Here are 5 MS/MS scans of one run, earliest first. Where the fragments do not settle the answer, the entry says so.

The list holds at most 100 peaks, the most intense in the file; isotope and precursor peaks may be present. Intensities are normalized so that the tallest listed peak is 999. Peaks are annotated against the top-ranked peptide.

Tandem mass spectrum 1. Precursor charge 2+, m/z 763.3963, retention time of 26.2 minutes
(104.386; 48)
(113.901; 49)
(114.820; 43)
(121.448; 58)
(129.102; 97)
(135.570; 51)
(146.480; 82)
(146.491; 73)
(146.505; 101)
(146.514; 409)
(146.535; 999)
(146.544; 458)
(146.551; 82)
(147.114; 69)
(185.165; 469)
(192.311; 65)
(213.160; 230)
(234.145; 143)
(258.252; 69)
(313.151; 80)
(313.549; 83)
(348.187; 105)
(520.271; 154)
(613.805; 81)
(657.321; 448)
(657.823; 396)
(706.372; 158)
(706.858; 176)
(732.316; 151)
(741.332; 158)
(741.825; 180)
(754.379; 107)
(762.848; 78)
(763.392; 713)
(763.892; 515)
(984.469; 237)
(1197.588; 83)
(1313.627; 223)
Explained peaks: y1 147.114, y2 234.145, y3 348.187, y5 520.271, y7 706.372, y9 984.469, y11 2+ 613.805, y12 1313.627, y12 2+ 657.321, y13 2+ 706.858, b2 213.160, y1-H2O 129.102, a2 185.165, parent-H2O 2+ 754.379, parent 2+ 763.392, y12 2+ isotope 657.823, parent 2+ isotope 763.892
Top candidate: IVSGK(cam)DYSVTANSK
Confidence in the match: 70%

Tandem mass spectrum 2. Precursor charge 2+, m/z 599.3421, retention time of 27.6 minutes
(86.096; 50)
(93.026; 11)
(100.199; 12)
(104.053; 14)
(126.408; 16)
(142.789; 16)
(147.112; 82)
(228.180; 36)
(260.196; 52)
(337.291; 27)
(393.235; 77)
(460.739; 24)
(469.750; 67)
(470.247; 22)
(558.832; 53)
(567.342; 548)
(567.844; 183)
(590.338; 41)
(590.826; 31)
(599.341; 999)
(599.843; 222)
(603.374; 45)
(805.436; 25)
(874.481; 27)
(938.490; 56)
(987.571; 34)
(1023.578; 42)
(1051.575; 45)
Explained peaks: y1 147.112, y2 260.196, y7 805.436, b3 393.235, b5 603.374, b8 938.490, b8 2+ 469.750, b9 1051.575, y9-H2O 1023.578, b8-H2O 2+ 460.739, b9-CH4SO 987.571, a2 228.180, parent-CH4SO 2+ 567.342, parent-H2O 2+ 590.338, parent-NH3 2+ 590.826, parent 2+ 599.341, imm(L/I) 86.096, imm(M) 104.053, b8 2+ isotope 470.247, parent-CH4SO 2+ isotope 567.844, parent 2+ isotope 599.843
Top candidate: RVHPISTM(ox)IK
Confidence in the match: 40%

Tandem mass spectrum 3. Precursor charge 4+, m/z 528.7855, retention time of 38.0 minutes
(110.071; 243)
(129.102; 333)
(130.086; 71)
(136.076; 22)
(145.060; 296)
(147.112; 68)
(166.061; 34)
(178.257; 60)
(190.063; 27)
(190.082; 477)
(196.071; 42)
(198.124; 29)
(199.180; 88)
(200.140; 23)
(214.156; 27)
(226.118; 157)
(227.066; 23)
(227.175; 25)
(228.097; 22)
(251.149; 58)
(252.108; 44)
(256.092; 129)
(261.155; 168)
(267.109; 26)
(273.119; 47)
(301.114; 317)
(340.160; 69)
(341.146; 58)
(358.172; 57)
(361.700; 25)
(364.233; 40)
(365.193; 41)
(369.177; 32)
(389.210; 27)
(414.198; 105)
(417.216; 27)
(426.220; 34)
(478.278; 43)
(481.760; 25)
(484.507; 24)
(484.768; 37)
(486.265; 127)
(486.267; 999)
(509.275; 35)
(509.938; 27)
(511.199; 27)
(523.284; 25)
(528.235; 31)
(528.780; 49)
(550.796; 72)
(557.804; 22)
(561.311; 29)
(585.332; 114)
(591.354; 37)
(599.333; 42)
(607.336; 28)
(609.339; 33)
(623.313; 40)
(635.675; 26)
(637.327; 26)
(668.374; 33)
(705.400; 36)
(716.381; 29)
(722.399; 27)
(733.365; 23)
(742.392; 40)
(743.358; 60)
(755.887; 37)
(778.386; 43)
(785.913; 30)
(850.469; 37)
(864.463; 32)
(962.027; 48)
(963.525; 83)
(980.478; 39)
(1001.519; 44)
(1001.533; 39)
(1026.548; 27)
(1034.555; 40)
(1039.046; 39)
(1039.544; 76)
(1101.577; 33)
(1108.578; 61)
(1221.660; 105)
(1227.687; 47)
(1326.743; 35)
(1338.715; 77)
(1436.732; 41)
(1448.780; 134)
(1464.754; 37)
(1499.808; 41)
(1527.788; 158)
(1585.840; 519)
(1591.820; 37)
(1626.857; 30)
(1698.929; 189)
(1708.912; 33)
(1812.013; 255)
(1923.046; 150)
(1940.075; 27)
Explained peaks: y1 147.112, y2 261.155, y3 389.210, y4 486.267, y5 585.332, y6 722.399, y6 2+ 361.700, y7 2+ 426.220, y8 980.478, y9 1108.578, y10 1221.660, y12 1448.780, y13 1585.840, y14 1698.929, y15 1812.013, y16 1940.075, b2 301.114, b3 414.198, b6 778.386, b12 1527.788, b12 3+ 509.938, b13 1626.857, y1-H2O 129.102, y1-NH3 130.086, y7-H2O 2+ 417.216, y12-NH3 2+ 716.381, y16-NH3 1923.046, y16-NH3 2+ 962.027, b4-H2O 509.275, b12-NH3 2+ 755.887, a1 145.060, a2 273.119, int(PQ-CO) 198.124, int(LI-CO) 199.180, int(PQ) 226.118, int(LI) 227.175, int(IH) 251.149, int(HN) 252.108, int(EH) 267.109, int(PQN) 340.160, int(LIH) 364.233, int(IHN) 365.193, int(LIHN) 478.278, imm(H) 110.071
Top candidate: (cam)-DQLIHNLLKEEHVPQNK
Confidence in the match: 80%
Alternative assignments: D(cam)QLIHNLLKEEHVPQNK (5%)

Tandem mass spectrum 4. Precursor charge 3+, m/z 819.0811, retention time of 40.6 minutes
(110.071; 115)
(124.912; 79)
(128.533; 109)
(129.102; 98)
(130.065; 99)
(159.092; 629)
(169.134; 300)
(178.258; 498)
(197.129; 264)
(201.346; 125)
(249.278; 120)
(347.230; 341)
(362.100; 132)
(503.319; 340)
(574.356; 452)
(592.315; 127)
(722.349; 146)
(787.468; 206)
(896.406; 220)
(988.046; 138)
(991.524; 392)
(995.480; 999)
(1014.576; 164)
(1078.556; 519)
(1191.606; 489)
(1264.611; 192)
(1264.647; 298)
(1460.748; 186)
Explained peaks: y3 347.230, y5 503.319, y6 574.356, y8 787.468, y10 991.524, y11 1078.556, y12 1264.647, y14 1460.748, b7 722.349, b9 896.406, b10 995.480, b12 1191.606, y1-H2O 129.102, int(VP-CO) 169.134, int(VP) 197.129, imm(H) 110.071, imm(W) 159.092
Top candidate: ILGEHGDSSVPVWSGM(ox)NVAGVSLK
Confidence in the match: 90%
Molecular formula: C107H171N29O35S
Specificity: one end was not made by the enzyme
Order not shown by the fragments: I1-D7, P11-V12, G15-M16, N17-V18, G20-V21, S22-K24

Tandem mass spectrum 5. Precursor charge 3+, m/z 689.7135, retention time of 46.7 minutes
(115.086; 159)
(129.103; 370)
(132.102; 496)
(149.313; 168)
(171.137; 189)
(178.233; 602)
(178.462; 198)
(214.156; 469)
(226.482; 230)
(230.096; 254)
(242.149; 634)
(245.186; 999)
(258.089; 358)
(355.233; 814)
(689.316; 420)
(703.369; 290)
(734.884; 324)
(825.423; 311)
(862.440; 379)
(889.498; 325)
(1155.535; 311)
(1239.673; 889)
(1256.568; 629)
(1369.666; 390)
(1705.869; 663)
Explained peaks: y1 132.102, y2 245.186, b2 242.149, b3 355.233, b11 1239.673, b16 2+ 862.440, b15-NH3 2+ 825.423, b16-H2O 1705.869, a2 214.156, int(PC(cam)-CO) 230.096, int(PC(cam)) 258.089
Top candidate: QLLLTADDRVNPC(cam)IGGVIL
Confidence in the match: 90%
Molecular formula: C90H155N25O28S
Specificity: one end was not made by the enzyme
Order not shown by the fragments: Q1-L2, L4-N11, P12-G16

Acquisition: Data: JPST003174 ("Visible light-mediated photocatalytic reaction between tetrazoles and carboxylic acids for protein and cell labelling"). The study develops a visible light-driven photocatalytic conversion of tetrazoles into nitrile imines that react with carboxylic acids in water, used to label carboxylic acid residues in proteins. Purified model proteins (bovine serum albumin, aldolase, chymotrypsinogen, glutathione S-transferase) and a control versus probe-treated sample were analysed by mass spectrometry to identify labelled sites. Conditions of this sample: material: aldolase protein. The proteins were cleaved with trypsin. Fragmented by HCD.